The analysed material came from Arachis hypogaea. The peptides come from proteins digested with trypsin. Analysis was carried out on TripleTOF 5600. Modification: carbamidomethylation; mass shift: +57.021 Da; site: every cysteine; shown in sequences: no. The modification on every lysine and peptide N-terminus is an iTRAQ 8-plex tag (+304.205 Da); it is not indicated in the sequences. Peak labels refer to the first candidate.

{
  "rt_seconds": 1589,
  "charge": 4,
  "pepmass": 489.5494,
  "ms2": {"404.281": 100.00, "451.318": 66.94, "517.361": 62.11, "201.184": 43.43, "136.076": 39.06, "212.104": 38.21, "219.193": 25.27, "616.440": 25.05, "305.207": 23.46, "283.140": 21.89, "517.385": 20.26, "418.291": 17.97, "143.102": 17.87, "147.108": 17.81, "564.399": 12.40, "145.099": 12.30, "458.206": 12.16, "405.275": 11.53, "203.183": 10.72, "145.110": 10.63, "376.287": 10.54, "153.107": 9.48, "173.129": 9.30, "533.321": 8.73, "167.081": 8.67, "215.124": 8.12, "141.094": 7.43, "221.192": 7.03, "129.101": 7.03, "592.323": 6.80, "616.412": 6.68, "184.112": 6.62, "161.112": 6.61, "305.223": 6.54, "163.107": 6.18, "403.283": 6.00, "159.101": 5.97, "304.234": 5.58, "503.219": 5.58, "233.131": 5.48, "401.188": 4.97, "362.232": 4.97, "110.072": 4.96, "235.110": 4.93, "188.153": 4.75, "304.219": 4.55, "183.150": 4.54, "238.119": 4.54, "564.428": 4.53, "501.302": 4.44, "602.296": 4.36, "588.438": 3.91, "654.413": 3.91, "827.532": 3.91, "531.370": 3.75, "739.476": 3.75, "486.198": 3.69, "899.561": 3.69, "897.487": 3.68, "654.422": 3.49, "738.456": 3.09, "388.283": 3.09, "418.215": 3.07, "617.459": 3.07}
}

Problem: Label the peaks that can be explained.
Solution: y1 451.318 | y2 564.399 | y4 738.456 | b1 404.281 | b2 517.361 | b3 616.440 | b5 827.532 | a1 376.287 | a3 588.438 | int(PNA) 283.140 | int(PNAYGV) 602.296 | Imm-Y 136.076

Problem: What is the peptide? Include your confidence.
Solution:
1. VIVPNAYGVSSLK - 99%

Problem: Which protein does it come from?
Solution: glutamine--tRNA ligase (Ahy_B09g099860, A0A444XUY1), residues 738 to 750; the same sequence is also encoded elsewhere (other genes: 2).

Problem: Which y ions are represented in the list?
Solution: y1, y2 and y4.